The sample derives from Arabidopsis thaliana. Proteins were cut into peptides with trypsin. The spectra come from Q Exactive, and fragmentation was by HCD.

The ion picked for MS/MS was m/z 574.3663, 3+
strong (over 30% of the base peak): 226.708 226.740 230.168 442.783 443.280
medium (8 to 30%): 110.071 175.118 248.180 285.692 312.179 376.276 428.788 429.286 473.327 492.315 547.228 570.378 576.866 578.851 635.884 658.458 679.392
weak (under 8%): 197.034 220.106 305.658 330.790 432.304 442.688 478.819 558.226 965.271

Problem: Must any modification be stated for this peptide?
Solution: The answer is yes: a TMT 6/10/11-plex tag on the N-terminus, a TMT 6/10/11-plex tag on K1 and a TMT 6/10/11-plex tag on K10.

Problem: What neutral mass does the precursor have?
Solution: 1720.077 Da, the result of (m/z minus 1.00728) times 3.

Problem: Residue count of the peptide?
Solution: The peptide is 10 residues long.

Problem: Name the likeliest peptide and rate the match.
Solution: (tmt)-K(tmt)APEVPAPPK(tmt), 0.99

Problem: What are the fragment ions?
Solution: 230.168 cleaved tag | 442.783 b4^2 | 473.327 y2 | 376.276 y1 | 285.692 y3^2 | 492.315 b5^2 | 570.378 y3 | 658.458 b2

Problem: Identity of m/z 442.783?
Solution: Identity of m/z 442.783: b4^2 - the first 4 residues (KAPE), charge 2+.